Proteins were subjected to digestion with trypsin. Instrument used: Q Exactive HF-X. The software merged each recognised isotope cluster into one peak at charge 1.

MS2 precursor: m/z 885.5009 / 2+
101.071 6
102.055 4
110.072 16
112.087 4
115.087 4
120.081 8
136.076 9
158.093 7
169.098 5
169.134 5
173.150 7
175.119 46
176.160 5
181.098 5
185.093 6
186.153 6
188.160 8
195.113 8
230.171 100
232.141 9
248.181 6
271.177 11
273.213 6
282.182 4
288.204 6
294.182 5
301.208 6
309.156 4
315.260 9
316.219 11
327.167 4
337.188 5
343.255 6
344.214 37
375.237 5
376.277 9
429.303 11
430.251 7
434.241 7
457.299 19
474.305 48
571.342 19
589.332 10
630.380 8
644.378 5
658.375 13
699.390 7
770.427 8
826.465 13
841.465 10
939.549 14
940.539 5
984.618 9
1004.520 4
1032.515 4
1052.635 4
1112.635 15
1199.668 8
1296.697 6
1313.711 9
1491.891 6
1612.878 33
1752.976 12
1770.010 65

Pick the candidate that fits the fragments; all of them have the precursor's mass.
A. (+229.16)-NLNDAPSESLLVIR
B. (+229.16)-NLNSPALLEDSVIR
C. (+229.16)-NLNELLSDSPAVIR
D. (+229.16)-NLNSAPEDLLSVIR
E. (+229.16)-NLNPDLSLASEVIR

B

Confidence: 99%
Peak assignments:
y1	175.119
y2	288.204
y4	474.305
y5	589.332
y10	1112.635
y11	1199.668
y12	1313.711
b1	344.214
b2	457.299
b3	571.342
b4	658.375
b6	826.465
b7	939.549
b8	1052.635
b10	1296.697
y1-NH3	158.093
y2-NH3	271.177
a1	316.219
a2	429.303
a4	630.380
precursor	1770.010
PAL internal	282.182
imm E	102.055
imm R-NH3	112.087
whole tag	230.171